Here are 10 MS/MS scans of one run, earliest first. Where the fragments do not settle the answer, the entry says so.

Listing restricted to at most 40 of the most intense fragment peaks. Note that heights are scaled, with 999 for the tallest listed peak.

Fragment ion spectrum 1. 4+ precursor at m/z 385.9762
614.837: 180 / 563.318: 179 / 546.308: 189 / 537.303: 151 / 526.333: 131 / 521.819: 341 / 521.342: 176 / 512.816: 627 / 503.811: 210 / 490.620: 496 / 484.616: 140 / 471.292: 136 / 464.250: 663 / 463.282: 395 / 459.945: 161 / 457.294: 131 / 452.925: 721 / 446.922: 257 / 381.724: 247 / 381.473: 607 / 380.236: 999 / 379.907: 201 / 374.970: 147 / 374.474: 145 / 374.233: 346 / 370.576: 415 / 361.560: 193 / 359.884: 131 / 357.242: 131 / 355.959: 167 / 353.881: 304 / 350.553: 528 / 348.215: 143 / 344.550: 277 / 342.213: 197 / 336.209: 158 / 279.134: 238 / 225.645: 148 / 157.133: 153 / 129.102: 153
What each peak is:
157.133,a(2)
225.645,b(4)++
279.134,y(2)
359.884,b(10)+++
381.473,p-H2O++++
381.724,p-H2O++++ iso1
452.925,y(12)+++
464.250,y(4)
490.620,y(13)+++
537.303,y(10)-H2O++
546.308,y(10)++
563.318,y(5)
614.837,y(11)++
Candidate: ALKHEGKLTVGKPY [0.99]
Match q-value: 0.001
Protein: Uncharacterized protein (CHLRE_06g299000v5, A8IP00)
Position in protein: 116-129
Organism: Chlamydomonas reinhardtii

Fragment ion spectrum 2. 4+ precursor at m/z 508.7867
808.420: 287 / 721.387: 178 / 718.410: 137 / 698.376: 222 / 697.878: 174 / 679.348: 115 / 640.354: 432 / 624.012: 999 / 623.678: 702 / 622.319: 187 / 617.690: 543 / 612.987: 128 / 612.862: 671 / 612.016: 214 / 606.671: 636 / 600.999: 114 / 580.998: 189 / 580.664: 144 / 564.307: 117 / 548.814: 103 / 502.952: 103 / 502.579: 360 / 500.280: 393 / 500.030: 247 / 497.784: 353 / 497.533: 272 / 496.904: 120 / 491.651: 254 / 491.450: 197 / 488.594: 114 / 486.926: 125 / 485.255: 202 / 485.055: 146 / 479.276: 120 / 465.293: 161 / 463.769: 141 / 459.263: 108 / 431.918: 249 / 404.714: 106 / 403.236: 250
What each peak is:
404.714,y(7)++
548.814,b(10)++
606.671,y(16)+++
612.862,b(11)++
617.690,b(17)+++
622.319,y(5)
640.354,y(17)+++
721.387,y(6)
808.420,y(7)
Candidate: ITKGNVRVNNKSVKTPNY [0.90]
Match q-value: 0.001
Protein: Small ribosomal subunit protein uS4c (rps4, P48270)
Position in protein: 213-230
Organism: Chlamydomonas reinhardtii

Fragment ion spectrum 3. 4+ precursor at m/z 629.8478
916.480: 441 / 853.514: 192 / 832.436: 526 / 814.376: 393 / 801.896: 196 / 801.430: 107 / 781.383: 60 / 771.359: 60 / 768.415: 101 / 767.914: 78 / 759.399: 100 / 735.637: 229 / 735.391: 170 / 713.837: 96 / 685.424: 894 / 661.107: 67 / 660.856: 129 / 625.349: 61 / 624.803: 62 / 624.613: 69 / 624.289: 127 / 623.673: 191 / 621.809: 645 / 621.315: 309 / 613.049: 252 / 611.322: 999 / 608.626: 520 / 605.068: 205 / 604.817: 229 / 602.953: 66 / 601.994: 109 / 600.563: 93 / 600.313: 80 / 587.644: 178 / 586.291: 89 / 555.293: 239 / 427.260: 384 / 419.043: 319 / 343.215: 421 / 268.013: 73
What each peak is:
343.215,y(7)++
427.260,y(9)++
555.293,b(16)+++
587.644,b(17)+++
611.322,b(18)+++
625.349,p-H2O++++
660.856,y(13)-H2O++
685.424,y(7)
759.399,b(15)-NH3++
767.914,b(15)++
768.415,b(15)++ iso1
832.436,b(16)++
853.514,y(9)
916.480,b(18)++
Candidate: GAPKAAKAEEPKQVEEPAPAKVGTL [0.60]

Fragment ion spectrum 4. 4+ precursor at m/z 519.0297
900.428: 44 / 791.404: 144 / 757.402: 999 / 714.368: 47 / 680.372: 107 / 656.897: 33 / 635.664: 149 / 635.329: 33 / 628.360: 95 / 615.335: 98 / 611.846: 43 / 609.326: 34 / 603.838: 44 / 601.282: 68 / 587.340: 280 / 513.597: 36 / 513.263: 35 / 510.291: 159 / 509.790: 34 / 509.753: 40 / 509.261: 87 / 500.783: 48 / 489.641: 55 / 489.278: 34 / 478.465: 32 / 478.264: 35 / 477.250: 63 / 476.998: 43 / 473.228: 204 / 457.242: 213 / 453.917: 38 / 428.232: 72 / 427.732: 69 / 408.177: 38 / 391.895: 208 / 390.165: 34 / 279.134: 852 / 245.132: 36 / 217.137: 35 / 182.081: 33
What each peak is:
391.895,y(13)+++
453.917,y(15)+++
489.278,y(11)++
587.340,y(13)++
601.282,b(5)
615.335,y(19)+++
680.372,y(15)++
714.368,b(6)
900.428,b(8)
Candidate: TQEELLGEPVAGGKGKGKGFA [0.90]
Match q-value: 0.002
Protein: YdbS-like PH domain-containing protein (CHLRE_08g358540v5, A0A2K3DG80)
Position in protein: 227-247
Organism: Chlamydomonas reinhardtii

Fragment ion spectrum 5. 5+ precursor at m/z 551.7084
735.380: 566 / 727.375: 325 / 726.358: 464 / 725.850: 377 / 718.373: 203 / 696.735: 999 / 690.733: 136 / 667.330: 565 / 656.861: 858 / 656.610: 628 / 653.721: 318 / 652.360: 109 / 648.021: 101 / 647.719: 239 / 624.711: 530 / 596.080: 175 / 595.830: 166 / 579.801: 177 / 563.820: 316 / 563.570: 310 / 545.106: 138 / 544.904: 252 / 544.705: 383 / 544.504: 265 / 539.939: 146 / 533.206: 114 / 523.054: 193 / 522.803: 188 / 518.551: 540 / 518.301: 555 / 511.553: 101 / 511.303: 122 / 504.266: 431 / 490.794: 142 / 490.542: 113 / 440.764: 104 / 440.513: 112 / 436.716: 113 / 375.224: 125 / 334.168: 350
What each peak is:
334.168,y(5)++
375.224,y(3)
504.266,y(4)
624.711,b(17)+++
653.721,b(18)+++
667.330,y(5)
696.735,b(19)+++
Candidate: VTNIRTRKGLKPEPAPLSEYEDKL [0.60]

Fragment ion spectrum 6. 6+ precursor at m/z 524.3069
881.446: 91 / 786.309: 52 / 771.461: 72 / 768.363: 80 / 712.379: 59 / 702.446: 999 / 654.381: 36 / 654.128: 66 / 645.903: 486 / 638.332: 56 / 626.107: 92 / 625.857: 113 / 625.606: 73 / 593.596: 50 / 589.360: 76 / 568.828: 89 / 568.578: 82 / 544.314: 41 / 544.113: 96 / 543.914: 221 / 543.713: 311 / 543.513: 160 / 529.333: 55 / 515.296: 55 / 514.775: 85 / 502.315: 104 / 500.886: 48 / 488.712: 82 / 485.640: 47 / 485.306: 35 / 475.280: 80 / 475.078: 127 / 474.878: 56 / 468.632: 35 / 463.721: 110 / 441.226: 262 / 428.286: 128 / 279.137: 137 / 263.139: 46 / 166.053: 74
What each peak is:
428.286,y(4)
485.306,y(9)++
529.333,y(5)
771.461,y(7)
Candidate: KVDTERHALVVKGSVPGKVGNVVEITPAKL [0.60]

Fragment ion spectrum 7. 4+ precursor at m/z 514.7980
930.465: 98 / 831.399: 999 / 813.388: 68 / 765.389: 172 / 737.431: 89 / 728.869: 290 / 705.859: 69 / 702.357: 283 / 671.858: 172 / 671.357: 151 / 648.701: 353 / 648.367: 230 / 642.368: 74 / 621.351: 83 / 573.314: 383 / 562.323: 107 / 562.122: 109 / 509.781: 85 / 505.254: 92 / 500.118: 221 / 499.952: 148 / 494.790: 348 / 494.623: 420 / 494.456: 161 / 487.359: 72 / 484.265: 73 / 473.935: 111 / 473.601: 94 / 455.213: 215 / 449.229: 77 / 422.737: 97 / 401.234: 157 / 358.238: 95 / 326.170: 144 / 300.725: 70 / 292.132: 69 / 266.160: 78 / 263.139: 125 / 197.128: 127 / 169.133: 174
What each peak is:
300.725,y(5)++
358.238,y(6)++
487.359,y(4)
642.368,b(16)+++
671.357,b(11)++
671.858,b(11)++ iso1
728.869,b(12)++
Candidate: FVRVPRPPYNDDLVKKL [0.90]
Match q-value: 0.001
Protein: Proton pump-interactor 1 (CHLRE_03g194350v5, A0A2K3DYI3)
Position in protein: 67-83
Organism: Chlamydomonas reinhardtii

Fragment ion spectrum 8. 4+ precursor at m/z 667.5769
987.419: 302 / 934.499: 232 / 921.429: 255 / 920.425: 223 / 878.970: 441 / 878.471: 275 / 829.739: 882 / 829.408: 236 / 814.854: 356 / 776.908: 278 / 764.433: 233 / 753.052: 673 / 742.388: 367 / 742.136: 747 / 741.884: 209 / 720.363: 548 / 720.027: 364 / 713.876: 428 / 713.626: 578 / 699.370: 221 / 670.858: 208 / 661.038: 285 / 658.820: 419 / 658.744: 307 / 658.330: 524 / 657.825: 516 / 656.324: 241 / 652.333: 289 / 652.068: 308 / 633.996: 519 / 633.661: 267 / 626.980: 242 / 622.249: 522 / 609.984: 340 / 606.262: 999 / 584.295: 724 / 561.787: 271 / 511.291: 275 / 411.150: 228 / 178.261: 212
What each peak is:
411.150,y(3)
511.291,b(10)-H2O++
609.984,b(16)+++
633.661,b(17)+++
633.996,b(17)+++ iso1
720.027,b(19)+++
720.363,b(19)+++ iso1
753.052,b(20)+++
776.908,b(14)-H2O++
814.854,y(13)++
829.408,b(22)+++
Candidate: IVRNIVDASALRDM(ox)QEAC(cam)VVDNY [0.90]
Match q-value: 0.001
Protein: 40S ribosomal protein S26 (CHLRE_16g682300v5, A0A2K3CV04)
Position in protein: 40-62
Organism: Chlamydomonas reinhardtii

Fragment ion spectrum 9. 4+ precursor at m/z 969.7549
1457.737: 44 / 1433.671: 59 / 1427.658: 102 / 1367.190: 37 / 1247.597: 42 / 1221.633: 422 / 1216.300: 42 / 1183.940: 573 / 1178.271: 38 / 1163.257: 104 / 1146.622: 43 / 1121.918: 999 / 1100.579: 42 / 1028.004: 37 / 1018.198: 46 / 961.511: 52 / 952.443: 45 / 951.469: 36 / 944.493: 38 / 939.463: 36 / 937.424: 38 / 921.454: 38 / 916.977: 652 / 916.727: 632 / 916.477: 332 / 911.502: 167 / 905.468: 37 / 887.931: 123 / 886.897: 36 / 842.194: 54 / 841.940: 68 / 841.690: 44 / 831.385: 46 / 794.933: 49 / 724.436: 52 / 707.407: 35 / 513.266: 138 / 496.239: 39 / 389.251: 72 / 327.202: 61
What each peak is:
327.202,b(3)
389.251,y(3)
496.239,b(5)-NH3
513.266,b(5)
911.502,y(16)++
916.477,y(33)++++
916.727,y(33)++++ iso1
916.977,y(33)++++ iso2
1018.198,y(27)+++
1028.004,b(19)++
1121.918,y(30)+++
1146.622,y(10)
1163.257,b(32)+++
1183.940,y(32)+++
1221.633,y(33)+++
Candidate: NVLGEPVDNM(ox)GNVKVEETLPIHRTAPAFVDLDTRL [0.60]

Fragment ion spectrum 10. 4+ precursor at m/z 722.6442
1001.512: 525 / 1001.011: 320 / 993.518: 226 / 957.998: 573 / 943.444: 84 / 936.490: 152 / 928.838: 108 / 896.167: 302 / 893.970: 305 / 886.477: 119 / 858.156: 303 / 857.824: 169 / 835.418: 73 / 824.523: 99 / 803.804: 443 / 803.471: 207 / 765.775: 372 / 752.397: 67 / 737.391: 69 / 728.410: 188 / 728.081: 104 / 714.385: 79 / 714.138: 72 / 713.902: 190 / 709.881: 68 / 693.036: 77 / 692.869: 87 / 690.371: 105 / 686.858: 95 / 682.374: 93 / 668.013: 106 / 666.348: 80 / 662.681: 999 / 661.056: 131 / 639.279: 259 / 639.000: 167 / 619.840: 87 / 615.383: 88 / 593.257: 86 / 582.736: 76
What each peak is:
593.257,b(5)
615.383,y(6)
661.056,y(18)+++
728.081,y(20)+++
728.410,y(20)+++ iso1
765.775,y(21)+++
803.471,y(22)+++
803.804,y(22)+++ iso1
857.824,y(23)+++
858.156,y(23)+++ iso1
896.167,y(24)+++
Candidate: NSDYILSNPPKEILNKM(ox)VSIIKGQGL [0.90]
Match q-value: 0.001
Protein: Small ribosomal subunit protein uS2c (rps2, A0A218N8X3)
Position in protein: 612-637
Organism: Chlamydomonas reinhardtii

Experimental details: This one is from Chlamydomonas reinhardtii. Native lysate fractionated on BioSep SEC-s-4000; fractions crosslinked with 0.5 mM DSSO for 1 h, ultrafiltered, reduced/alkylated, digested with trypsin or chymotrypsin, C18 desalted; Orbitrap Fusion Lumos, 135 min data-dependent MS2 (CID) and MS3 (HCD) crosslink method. Recorded for this sample: run type: fraction series; strain: UTEX 90; material: whole-cell native extract; treatment: DSSO crosslinking (0.5 mM, 1 hour); extract: size exclusion chromatography fraction of native extract; fraction: SEC fraction 6. Proteolytic enzyme: chymotrypsin. The mass spectrometer used was Orbitrap Fusion Lumos, with CID as the fragmentation method.